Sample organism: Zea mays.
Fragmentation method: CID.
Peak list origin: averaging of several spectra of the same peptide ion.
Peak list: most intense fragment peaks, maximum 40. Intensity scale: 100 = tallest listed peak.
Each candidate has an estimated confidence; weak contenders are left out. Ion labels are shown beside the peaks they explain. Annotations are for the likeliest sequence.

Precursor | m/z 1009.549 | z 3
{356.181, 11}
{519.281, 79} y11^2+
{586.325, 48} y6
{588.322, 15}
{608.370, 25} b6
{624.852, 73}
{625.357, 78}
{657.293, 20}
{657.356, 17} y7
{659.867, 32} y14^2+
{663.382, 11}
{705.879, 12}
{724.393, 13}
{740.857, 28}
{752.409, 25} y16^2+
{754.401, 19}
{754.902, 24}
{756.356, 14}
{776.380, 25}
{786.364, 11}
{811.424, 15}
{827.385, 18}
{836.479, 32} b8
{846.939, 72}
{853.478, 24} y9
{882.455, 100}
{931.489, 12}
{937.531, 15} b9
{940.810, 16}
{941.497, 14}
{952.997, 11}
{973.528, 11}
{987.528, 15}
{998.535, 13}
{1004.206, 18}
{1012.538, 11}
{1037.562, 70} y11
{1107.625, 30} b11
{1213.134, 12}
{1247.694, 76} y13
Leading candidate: VLPNALDITAVDW(+15.99)VNAAPLPSPVAPGSAVR (90%)
Modified residues: oxidation on W13
Elemental formula: C137H220N36O41
Monoisotopic mass: 3025.6237 Da
Share of listed intensity explained: 41%
Residues whose order the peaks leave open: V1-L6, D7-I8, A10-V11, D12-V14, N15-A16, P18-L19, P20-S21, P22-V23, P25-R30